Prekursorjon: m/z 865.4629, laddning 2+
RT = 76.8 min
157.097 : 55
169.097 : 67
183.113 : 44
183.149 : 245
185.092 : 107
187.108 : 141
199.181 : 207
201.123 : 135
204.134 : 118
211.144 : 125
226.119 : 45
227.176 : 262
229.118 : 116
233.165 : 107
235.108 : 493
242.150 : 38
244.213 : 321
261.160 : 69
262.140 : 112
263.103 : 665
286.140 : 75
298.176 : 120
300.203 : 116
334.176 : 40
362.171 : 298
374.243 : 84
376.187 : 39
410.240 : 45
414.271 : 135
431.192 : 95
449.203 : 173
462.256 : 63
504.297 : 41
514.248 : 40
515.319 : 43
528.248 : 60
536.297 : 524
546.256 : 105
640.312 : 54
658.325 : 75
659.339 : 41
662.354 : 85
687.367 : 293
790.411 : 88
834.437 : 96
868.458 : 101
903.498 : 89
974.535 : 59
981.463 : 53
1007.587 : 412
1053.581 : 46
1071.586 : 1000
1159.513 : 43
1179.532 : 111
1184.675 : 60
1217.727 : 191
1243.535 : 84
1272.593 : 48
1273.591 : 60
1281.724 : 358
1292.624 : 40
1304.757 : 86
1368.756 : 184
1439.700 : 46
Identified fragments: {"internal-SP-CO": 157.097, "internal-PA": 169.097, "internal-PI-CO": 183.149, "internal-SP": 185.092, "y(2)-NH3": 187.108, "y(2)": 204.134, "internal-PI": 211.144, "a(2)": 235.108, "internal-LQ": 242.150, "b(2)": 263.103, "internal-SPI": 298.176, "a(3)": 334.176, "b(3)": 362.171, "internal-PALQ": 410.240, "y(4)": 414.271, "b(4)-H2O": 431.192, "b(4)": 449.203, "y(10)-CH4SO^2": 504.297, "y(5)": 515.319, "b(5)-H2O": 528.248, "y(10)^2": 536.297, "b(5)": 546.256, "internal-PALQM(+15.99)T": 658.325, "b(6)": 659.339, "y(6)": 662.354, "y(7)": 790.411, "y(8)": 903.498, "y(9)": 974.535, "y(10)-CH4SO": 1007.587, "y(10)-H2O": 1053.581, "y(10)": 1071.586, "y(11)": 1184.675, "y(12)-CH4SO": 1217.727, "y(12)": 1281.724, "y(13)-CH4SO": 1304.757, "y(13)": 1368.756}
Suggested sequence: DFVSPIPALQM(+15.99)TPIGK
Confidence: 0.99
Could also be: none
Modifications: oxidation on M11
Theoretical neutral mass: 1728.9120 Da
Matched intensity: 69%
Backbone bonds with an ion: 12 of 15
Probable co-eluting peptide: ILFLDM(+15.99)M(+15.99)FPQTVDK [z=2] - b(2) 227.176, y(2) 262.140, b(3) 374.243, y(4) 462.256, y(6) 687.367, y(7) 834.437, y(10) 1243.535

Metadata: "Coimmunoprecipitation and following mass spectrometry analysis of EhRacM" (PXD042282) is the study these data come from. This one is from Entamoeba histolytica HM-1:IMSS. Sample conditions: strain: HM-1:IMSS; material: trophozoites; genotype: empty vector (pEhEx-HA mock); treatment: DSP crosslinking; medium: BIS medium; extract: anti-HA co-immunoprecipitation eluate. Proteolysis: trypsin. Spectra from Orbitrap Fusion Lumos.